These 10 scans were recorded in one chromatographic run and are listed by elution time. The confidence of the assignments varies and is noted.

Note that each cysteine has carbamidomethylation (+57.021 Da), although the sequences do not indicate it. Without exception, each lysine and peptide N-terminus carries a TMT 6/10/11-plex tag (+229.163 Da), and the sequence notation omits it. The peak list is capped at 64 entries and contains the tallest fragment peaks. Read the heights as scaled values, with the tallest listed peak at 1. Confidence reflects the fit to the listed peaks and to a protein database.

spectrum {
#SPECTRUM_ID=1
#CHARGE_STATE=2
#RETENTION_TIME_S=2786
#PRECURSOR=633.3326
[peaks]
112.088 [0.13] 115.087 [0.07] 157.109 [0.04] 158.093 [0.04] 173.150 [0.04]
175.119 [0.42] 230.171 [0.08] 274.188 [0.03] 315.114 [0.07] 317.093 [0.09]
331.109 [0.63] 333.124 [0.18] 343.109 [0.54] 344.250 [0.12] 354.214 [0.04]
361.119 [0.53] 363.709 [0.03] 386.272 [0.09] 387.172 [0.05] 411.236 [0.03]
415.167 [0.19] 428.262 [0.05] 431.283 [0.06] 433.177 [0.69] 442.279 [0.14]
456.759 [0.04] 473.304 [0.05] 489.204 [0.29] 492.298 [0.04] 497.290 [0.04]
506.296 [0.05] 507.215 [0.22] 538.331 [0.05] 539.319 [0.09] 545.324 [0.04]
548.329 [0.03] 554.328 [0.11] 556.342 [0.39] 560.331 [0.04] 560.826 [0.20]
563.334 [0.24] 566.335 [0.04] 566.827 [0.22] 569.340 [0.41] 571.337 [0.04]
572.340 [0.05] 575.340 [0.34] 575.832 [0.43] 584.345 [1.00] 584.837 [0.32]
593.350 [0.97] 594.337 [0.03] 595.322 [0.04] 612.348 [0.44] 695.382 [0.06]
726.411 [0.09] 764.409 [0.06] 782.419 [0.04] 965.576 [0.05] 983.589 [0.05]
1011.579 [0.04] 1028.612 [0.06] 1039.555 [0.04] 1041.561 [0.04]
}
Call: RST(+79.97)PSGPVR
Confidence: 99%
PTMs: phosphorylation on T3
Share of listed intensity explained: 27%
Cleavages seen: 6 of 8
Fragment matches:
precursor-H3PO4^2 584.345
y(6) 612.348
y(1) 175.119
b(3)-H3PO4 556.342
R-NH3 immonium 112.088
b(1) 386.272
cleaved tag 230.171
y(7)-H3PO4 695.382
y(4) 428.262
b(2) 473.304
y(6)-NH3 595.322
y(3)-NH3 354.214
y(8)-H3PO4 782.419
y(1)-NH3 158.093
y(1)-H2O 157.109
y(4)-NH3 411.236
y(6)-H2O 594.337
y(2) 274.188

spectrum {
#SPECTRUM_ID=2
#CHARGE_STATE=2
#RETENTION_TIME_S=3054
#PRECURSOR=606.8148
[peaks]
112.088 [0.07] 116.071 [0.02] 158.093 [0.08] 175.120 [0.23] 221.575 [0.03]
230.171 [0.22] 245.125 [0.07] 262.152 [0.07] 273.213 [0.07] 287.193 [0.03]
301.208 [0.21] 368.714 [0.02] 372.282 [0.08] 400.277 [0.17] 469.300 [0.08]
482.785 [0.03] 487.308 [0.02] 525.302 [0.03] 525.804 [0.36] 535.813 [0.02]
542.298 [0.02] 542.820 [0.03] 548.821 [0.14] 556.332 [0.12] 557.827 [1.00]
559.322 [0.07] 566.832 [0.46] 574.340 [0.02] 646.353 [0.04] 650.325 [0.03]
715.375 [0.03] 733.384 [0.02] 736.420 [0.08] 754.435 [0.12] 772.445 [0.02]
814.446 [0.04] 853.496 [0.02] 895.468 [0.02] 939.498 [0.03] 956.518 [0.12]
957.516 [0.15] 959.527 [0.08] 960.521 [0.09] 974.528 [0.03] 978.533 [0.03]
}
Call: AVS(+79.97)SPTVSR
Confidence: 50%
Runners-up: AVSS(+79.97)PTVSR (45%)
The fragments leave the site open.
Protein match: Tubulin polymerization-promoting protein (Tppp, Q7TQD2)
Position in protein: 156-164
Fragment matches, assuming the first:
precursor-H3PO4^2 557.827
y(1) 175.120
cleaved tag 230.171
b(1) 301.208
b(2) 400.277
b(6)-H3PO4 754.435
b(4)-H3PO4 556.332
b(3)-H3PO4 469.300
a(2) 372.282
y(1)-NH3 158.093
a(1) 273.213
y(2) 262.152
y(5) 559.322
R-NH3 immonium 112.088
y(2)-NH3 245.125
y(6) 646.353
y(8)-H3PO4 814.446
y(7)-H3PO4 715.375
y(5)-NH3 542.298
b(7)-H3PO4 853.496

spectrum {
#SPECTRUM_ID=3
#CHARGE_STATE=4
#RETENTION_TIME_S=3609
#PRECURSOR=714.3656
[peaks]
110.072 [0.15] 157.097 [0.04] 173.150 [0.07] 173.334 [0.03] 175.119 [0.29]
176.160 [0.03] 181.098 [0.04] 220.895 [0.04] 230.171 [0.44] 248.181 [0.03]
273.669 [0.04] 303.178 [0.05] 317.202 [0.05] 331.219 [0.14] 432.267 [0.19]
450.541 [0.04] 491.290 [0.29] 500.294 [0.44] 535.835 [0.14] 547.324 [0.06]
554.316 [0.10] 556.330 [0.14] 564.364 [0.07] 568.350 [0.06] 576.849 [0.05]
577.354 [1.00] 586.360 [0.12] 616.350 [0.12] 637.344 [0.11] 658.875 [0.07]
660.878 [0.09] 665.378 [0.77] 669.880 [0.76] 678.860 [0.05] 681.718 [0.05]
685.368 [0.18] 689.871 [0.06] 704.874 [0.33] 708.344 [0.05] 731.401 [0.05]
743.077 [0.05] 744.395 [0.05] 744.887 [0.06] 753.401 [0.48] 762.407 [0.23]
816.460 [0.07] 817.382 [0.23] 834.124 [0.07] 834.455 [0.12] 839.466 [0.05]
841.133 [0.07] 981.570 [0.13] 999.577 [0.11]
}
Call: TTPSPKT(+79.97)PPGSGEPPKS(+79.97)GER
Confidence: 60%
Runners-up: TTPSPKT(+79.97)PPGS(+79.97)GEPPKSGER (25%)
The fragments leave the site open.
Protein match: Microtubule-associated protein tau (Mapt, P10637)
Position in protein: 467-486
Fragment matches, assuming the first:
b(7)-H3PO4^2 577.354
y(13)-H3PO4^2 753.401
cleaved tag 230.171
y(12)-H3PO4^2 704.874
y(7)-H3PO4^2 491.290
y(1) 175.119
b(2) 432.267
b(6)^2 535.835
b(1) 331.219
y(7)-H3PO4 981.570
b(4) 616.350
precursor-H3PO4^4 689.871
b(13)-H3PO4^2 839.466
y(3)^2 181.098

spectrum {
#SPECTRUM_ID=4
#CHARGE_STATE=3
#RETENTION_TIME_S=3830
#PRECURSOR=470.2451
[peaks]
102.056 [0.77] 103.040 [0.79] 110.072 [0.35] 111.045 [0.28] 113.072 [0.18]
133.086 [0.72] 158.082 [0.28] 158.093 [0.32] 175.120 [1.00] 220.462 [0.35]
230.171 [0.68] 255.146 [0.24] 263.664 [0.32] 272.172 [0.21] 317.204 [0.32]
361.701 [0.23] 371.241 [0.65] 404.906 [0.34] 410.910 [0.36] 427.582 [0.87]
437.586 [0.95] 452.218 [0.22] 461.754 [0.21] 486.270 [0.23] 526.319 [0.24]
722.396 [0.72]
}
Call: SS(+79.97)SVPRDVPR
Confidence: 60%
Runners-up: SSS(+79.97)VPRDVPR (30%); S(+79.97)SSVPRDVPR (5%)
The fragments leave the site open.
Protein match: Microtubule organization protein AKNA (Akna, Q80VW7)
Position in protein: 1131-1140
Fragment matches, assuming the first:
y(1) 175.120
precursor-H3PO4^3 437.586
y(6)-NH3 722.396
cleaved tag 230.171
y(3) 371.241
b(1) 317.204
y(1)-NH3 158.093
y(2)-NH3 255.146
y(6)-NH3^2 361.701
y(4) 486.270
y(2) 272.172

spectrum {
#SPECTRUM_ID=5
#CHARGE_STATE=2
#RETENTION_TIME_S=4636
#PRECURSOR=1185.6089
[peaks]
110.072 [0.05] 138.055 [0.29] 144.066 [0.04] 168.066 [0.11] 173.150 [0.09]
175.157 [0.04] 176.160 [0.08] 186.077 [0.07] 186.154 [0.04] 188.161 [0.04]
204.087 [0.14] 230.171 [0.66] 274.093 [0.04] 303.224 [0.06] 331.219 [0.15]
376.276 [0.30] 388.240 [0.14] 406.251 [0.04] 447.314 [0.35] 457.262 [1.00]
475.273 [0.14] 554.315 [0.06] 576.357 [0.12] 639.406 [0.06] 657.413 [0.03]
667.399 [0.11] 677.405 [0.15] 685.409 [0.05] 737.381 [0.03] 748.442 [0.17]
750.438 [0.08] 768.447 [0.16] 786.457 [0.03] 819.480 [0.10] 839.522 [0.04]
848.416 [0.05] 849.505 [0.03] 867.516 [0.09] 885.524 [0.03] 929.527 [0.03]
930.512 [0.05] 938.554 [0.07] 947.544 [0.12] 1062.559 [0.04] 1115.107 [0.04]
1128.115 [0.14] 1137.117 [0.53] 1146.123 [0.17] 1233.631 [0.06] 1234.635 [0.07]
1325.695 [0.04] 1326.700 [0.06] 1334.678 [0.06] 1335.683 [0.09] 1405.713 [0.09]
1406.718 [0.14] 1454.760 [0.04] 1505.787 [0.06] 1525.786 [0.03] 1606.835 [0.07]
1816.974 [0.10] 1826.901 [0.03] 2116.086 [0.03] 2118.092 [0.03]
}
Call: TGSPLT(+79.97)VATGNDQAATEAK
Confidence: 70%
Runners-up: TGS(+79.97)PLTVATGNDQAATEAK (30%)
The fragments leave the site open.
Protein match: SH3-containing GRB2-like protein 3-interacting protein 1 (Sgip1, Q8VD37)
Position in protein: 263-281
Fragment matches, assuming the first:
b(3)-H2O 457.262
cleaved tag 230.171
y(2) 447.314
y(1) 376.276
y(5) 748.442
b(6)-H3PO4 768.447
y(4) 677.405
b(1) 331.219
b(2) 388.240
y(12) M+1 1406.718
b(3) 475.273
y(3) 576.357
y(7) 947.544
b(5)-H2O 667.399
y(6) 819.480
b(7)-H3PO4 867.516
y(12) 1405.713
y(10) M+1 1234.635
b(8)-H3PO4 938.554
b(4)-H2O 554.315
y(10) 1233.631
b(12)-H3PO4 M+1 1326.700
a(1) 303.224
y(11) 1334.678
y(7)-NH3 930.512
b(5) 685.409
b(6)-H2O 848.416
b(12)-H3PO4 1325.695
y(8) 1062.559
y(7)-H2O 929.527
a(5) 657.413

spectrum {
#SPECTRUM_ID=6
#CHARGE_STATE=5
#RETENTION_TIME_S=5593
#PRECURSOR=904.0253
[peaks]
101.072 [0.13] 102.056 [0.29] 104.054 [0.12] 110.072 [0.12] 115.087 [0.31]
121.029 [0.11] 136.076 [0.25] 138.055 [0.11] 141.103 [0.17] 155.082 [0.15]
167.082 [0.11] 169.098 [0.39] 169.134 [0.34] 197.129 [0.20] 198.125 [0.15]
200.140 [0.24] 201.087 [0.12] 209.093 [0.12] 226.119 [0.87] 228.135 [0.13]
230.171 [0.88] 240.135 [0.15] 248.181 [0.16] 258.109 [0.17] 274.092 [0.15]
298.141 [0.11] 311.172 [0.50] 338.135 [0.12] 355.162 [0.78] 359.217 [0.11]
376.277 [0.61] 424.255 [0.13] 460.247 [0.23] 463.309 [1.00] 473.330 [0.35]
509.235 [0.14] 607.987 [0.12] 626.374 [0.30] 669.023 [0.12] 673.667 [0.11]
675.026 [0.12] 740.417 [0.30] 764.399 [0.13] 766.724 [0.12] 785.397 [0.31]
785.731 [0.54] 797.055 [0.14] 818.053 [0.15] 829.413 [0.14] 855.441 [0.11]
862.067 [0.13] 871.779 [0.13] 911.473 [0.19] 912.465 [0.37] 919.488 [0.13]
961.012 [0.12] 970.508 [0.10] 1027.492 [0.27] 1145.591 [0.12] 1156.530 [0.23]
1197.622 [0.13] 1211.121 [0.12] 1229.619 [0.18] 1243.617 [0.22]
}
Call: RYVS(+79.97)SDGTEKEEVTM(+15.99)QGMPQEPVNIEDGDNYSK
Confidence: 85%
PTMs: phosphorylation on S4 and oxidation on M15
Share of listed intensity explained: 49%
Cleavages seen: 11 of 32
Protein match: Ankyrin-2 (Ank2, Q8C8R3)
Position in protein: 3847-3879
Fragment matches:
y(2) 463.309
cleaved tag 230.171
int PQE 355.162
y(1) 376.277
int PVN 311.172
y(6) 912.465
y(3) 626.374
y(4) 740.417
E immonium 102.056
y(7) 1027.492
Y immonium 136.076
y(8) 1156.530
b(6)-H3PO4^2 460.247
b(12)-H3PO4^2 911.473
b(17)^3 818.053
b(6)^2 509.235
int PVNI 424.255
Q immonium 101.072
b(6)-H3PO4 919.488
M immonium 104.054
b(13)-H3PO4^2 961.012
y(5) 855.441
b(13)^3 673.667
b(4)-H3PO4^2 359.217

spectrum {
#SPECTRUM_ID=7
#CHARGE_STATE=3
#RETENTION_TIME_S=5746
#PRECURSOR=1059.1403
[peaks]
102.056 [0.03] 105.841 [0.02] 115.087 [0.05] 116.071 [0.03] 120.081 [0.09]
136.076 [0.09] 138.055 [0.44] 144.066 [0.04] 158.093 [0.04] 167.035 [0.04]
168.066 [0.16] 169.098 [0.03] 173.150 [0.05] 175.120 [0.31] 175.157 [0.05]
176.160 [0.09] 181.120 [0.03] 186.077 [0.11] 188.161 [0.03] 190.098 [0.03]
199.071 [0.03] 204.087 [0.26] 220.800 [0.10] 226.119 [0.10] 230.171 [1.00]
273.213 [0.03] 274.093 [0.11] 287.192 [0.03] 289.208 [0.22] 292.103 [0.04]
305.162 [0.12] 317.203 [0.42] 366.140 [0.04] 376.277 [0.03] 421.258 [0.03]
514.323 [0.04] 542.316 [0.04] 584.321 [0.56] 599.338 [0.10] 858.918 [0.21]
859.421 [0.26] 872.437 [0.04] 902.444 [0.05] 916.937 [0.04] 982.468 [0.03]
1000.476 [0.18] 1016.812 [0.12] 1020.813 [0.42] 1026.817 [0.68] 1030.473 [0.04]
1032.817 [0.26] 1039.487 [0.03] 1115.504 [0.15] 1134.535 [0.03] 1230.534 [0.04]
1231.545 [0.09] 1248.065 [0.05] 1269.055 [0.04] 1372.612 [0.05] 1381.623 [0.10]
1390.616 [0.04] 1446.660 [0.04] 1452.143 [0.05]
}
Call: SPQGSSES(+79.97)TSSDKEDDEATDYVFR
Confidence: 35%
Runners-up: SPQGSSESTS(+79.97)SDKEDDEATDYVFR (20%); SPQGSSEST(+79.97)SSDKEDDEATDYVFR (20%); SPQGSSESTSS(+79.97)DKEDDEATDYVFR (15%)
The fragments leave the site open.
Protein match: Small G protein signaling modulator 1 (Sgsm1, Q8BPQ7)
Position in protein: 397-420
Fragment matches, assuming the first:
cleaved tag 230.171
y(4) 584.321
b(1) 317.203
y(1) 175.120
y(12)^2 M+1 859.421
a(1) 289.208
y(12)^2 858.918
y(8) 1000.476
y(9) 1115.504
y(2)-NH3 305.162
b(4) 599.338
F immonium 120.081
Y immonium 136.076
b(7) 902.444
b(3) 542.316
a(3) 514.323
y(1)-NH3 158.093
y(10) 1230.534
b(16)-H3PO4^2 1039.487
y(8)-H2O 982.468
y(3) 421.258
E immonium 102.056

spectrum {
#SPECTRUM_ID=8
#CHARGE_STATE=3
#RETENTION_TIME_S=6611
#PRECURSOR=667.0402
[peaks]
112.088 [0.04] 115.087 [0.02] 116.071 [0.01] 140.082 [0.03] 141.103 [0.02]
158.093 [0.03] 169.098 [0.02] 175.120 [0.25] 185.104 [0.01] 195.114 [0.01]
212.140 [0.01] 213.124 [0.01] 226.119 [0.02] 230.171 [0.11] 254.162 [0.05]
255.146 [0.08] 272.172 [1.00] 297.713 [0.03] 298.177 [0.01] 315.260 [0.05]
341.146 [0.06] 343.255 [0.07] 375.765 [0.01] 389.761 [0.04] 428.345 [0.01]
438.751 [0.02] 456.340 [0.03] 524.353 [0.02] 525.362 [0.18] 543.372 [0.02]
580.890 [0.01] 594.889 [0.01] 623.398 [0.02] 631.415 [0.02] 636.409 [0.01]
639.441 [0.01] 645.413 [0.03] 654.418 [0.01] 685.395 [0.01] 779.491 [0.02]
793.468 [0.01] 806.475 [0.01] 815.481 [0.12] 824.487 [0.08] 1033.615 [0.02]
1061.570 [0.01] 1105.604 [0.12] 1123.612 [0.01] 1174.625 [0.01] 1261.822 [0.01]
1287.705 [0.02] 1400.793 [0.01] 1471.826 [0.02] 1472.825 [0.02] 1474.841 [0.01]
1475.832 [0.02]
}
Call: LLS(+79.97)PRPSLLTPAGDPR
Confidence: 98%
PTMs: phosphorylation on S3
Share of listed intensity explained: 81%
Cleavages seen: 5 of 15
Protein match: Nuclear receptor corepressor 2 (Ncor2, Q9WU42)
Position in protein: 936-951
Fragment matches:
y(2) 272.172
y(1) 175.120
b(3)-H3PO4 525.362
b(14)-H3PO4^2 815.481
y(11)-H2O 1105.604
cleaved tag 230.171
y(2)-NH3 255.146
b(1) 343.255
int PAGD 341.146
y(2)-H2O 254.162
a(1) 315.260
R-NH3 immonium 112.088
b(5)-H3PO4^2 389.761
b(2) 456.340
y(1)-NH3 158.093
b(10)-H3PO4^2 645.413
int PA 169.098
b(5)^2 438.751
int PAG 226.119
int PA-CO 141.103
y(11) 1123.612
a(2) 428.345
int PSL 298.177
b(10)-H2O^2 685.395
b(9)-H3PO4^2 594.889

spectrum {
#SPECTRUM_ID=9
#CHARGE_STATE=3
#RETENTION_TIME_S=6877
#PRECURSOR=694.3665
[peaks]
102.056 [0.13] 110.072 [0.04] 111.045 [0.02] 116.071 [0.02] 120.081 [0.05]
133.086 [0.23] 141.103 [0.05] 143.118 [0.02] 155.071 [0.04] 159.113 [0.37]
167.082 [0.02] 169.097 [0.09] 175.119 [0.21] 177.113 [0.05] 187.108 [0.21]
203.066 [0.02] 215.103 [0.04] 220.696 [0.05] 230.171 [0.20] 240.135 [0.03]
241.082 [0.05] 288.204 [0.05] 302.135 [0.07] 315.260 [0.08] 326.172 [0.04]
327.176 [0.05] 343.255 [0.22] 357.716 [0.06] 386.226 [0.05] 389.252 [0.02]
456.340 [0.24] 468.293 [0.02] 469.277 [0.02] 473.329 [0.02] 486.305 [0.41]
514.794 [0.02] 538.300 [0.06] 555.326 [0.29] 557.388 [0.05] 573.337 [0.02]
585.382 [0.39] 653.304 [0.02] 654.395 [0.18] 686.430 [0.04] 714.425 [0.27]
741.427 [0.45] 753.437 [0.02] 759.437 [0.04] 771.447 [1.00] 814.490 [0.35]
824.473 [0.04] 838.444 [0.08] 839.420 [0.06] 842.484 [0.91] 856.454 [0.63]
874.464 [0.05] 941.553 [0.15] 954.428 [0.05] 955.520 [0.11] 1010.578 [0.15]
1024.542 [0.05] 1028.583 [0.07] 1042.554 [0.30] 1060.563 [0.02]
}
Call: LLEEGAVSVDSVS(+79.97)PTLR
Confidence: 99%
PTMs: phosphorylation on S13
Share of listed intensity explained: 86%
Cleavages seen: 14 of 16
Protein match: WD repeat and FYVE domain-containing protein 3 (Wdfy3, Q6VNB8)
Position in protein: 747-763
Fragment matches:
b(5) 771.447
b(6) 842.484
y(8)-H3PO4 856.454
y(7)-H3PO4 741.427
y(4) 486.305
b(3) 585.382
int VS-CO 159.113
a(6) 814.490
y(10)-H3PO4 1042.554
y(5)-H3PO4 555.326
b(4) 714.425
b(2) 456.340
b(1) 343.255
y(1) 175.119
int VS 187.108
cleaved tag 230.171
y(6)-H3PO4 654.395
b(8)-H2O 1010.578
b(7) 941.553
E immonium 102.056
y(9)-H3PO4 955.520
int VS-H2O 169.097
a(1) 315.260
b(8) 1028.583
int SVD 302.135
y(2) 288.204
y(8) 954.428
a(3) 557.388
b(6)-H2O 824.473
a(4) 686.430
int VD 215.103
b(5)-H2O 753.437
y(4)-NH3 469.277
y(3) 389.252
int DS 203.066
y(4)-H2O 468.293
y(5) 653.304

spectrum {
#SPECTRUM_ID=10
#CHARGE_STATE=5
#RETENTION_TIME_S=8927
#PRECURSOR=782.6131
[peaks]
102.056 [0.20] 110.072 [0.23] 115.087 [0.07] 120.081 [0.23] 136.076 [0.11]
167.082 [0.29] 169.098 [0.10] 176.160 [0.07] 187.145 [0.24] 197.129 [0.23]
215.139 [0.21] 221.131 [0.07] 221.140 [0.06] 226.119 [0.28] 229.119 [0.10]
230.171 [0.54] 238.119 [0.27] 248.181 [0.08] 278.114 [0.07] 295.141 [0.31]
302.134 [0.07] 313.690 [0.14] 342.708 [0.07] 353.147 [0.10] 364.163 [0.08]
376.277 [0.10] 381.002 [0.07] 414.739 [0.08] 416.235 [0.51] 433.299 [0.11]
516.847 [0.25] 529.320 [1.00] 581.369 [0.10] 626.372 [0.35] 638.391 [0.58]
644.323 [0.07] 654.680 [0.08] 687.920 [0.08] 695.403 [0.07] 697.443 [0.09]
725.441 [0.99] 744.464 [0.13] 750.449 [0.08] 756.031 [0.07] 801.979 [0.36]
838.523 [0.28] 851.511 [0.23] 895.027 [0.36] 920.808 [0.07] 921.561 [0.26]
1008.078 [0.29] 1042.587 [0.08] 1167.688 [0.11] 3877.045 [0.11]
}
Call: ADLPVITIDPAS(+79.97)PQS(+79.97)PESVDLVNEELKGK
Confidence: 95%
PTMs: phosphorylation on S12 and phosphorylation on S15
Share of listed intensity explained: 74%
Cleavages seen: 17 of 28
Protein match: Sodium/hydrogen exchanger 1 (Slc9a1, Q61165)
Position in protein: 716-744
Fragment matches:
b(3) 529.320
b(5) 725.441
y(7)^2 638.391
cleaved tag 230.171
b(2) 416.235
y(10)^2 801.979
y(12)^2 895.027
b(4) 626.372
y(14)^2 1008.078
b(6) 838.523
int PQ 226.119
b(7)-H2O 921.561
y(5)^2 516.847
int IT-CO 187.145
y(11)^2 851.511
int PV 197.129
int IT 215.139
E immonium 102.056
y(9)^2 744.464
y(2) 433.299
b(9) 1167.688
y(6)^2 581.369
int PA 169.098
int DL 229.119
y(1) 376.277
a(5) 697.443
y(15)-H3PO4^2 1042.587
y(8)^2 687.920
int SVD 302.134

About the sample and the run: The sample material stems from Mus musculus. Phosphoproteomics of mouse models of neurodegeneration (CK-p25, 5XFAD, Tau P301S) in hippocampus and cortex, compared with wild-type or control mice. TMT-multiplexed peptides were enriched for phosphotyrosine, MAPK/CDK substrate motifs or global phosphopeptides. Sample details: method: TMT labelled, phosphopeptide enrichment, LC-MS/MS. The sample was digested using trypsin. Fragmentation was done with HCD.